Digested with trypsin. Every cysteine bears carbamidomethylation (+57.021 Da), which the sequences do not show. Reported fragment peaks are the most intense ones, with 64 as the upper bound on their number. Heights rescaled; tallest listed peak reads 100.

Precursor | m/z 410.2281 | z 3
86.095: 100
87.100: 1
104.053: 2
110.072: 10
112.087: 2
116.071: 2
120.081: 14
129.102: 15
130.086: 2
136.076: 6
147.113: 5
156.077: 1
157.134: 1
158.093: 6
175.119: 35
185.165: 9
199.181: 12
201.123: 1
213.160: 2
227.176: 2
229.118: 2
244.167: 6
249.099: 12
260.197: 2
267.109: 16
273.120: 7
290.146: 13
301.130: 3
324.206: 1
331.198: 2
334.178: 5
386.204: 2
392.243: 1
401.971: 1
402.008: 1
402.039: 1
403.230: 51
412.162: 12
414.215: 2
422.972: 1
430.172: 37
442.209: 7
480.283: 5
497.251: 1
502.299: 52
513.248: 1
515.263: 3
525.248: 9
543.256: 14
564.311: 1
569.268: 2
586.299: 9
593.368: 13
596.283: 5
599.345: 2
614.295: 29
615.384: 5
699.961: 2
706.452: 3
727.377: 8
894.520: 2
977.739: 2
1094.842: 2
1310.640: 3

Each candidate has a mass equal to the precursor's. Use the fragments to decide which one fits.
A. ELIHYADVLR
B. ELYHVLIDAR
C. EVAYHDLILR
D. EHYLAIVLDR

Selected: D, EHYLAIVLDR. Match counts for b and y ions: 3 for A, 2 for B, 2 for C and 10 for D.

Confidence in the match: confident
Fragment assignments:
86.095 immonium L/I
87.100 immonium L/I isotope
110.072 immonium H
112.087 immonium R-NH3
136.076 immonium Y
158.093 y1-NH3
175.119 y1
185.165 int. IV-CO
201.123 int. LD-CO
213.160 int. IV
229.118 int. LD
249.099 b2-H2O
267.109 b2
273.120 y2-NH3
290.146 y2
301.130 int. HY
386.204 y3-NH3
403.230 y3
412.162 b3-H2O
414.215 int. HYL
430.172 b3
502.299 y4
515.263 a4
525.248 b4-H2O
543.256 b4
586.299 a5
596.283 b5-H2O
614.295 b5
615.384 y5
727.377 b6